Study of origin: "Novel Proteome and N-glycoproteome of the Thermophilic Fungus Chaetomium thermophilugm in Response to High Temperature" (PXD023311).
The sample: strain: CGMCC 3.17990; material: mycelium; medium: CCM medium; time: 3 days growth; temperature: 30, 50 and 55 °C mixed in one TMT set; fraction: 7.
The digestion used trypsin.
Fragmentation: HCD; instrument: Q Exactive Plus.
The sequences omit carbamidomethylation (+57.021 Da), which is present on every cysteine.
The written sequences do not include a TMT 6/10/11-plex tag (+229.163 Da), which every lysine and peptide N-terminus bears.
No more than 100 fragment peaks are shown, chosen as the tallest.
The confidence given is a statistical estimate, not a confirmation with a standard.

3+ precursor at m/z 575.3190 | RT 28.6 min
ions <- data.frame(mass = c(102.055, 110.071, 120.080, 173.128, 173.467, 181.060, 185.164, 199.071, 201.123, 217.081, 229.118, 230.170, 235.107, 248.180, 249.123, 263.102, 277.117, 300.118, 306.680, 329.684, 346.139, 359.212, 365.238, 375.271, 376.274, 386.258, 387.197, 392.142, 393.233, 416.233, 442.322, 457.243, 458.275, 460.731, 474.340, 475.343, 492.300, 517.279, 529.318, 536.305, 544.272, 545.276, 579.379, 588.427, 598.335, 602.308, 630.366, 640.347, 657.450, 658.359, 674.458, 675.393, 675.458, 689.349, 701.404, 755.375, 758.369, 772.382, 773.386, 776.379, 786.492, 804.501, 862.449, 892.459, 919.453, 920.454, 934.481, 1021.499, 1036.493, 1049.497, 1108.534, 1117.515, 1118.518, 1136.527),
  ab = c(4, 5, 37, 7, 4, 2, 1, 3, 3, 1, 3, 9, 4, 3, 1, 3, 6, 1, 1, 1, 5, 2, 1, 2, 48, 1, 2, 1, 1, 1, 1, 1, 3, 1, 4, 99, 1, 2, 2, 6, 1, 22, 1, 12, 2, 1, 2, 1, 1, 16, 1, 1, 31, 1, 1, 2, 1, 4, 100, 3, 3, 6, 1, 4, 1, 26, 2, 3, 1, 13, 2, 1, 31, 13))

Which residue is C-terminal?
Lysine, K.

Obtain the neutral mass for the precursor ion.
M = (m/z − 1.00728) × 3 = 1722.935 Da.

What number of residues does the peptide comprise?
The peptide has 11 residues.

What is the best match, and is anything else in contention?
EGEIDFESIVK, 99%

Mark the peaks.
mz,ion
102.055,E immonium
120.080,F immonium
173.128,internal SI-CO
199.071,internal ES-H2O
201.123,internal SI
217.081,internal ES
229.118,internal ID
230.170,tag ion
235.107,internal DF-CO
249.123,internal FE-CO
263.102,internal DF
277.117,internal FE
359.212,b1
376.274,y1
392.142,internal DFE
416.233,b2
475.343,y2
517.279,a3
545.276,b3
588.427,y3
630.366,a4
640.347,b4-H2O
657.450,y4-H2O
658.359,b4
675.458,y4
755.375,b5-H2O
773.386,b5
786.492,y5-H2O
804.501,y5
892.459,a6
920.454,b6
1021.499,a7
1049.497,b7
1108.534,a8
1118.518,b8-H2O
1136.527,b8

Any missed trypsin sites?
The peptide contains none.

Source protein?
26S protease subunit RPT4 (26S protease subunit SUG2)-like protein (CTHT_0003750, G0RZQ0, Chaetomium thermophilum), residues 325 to 335.

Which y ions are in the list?
y1, y2, y3, y4 and y5.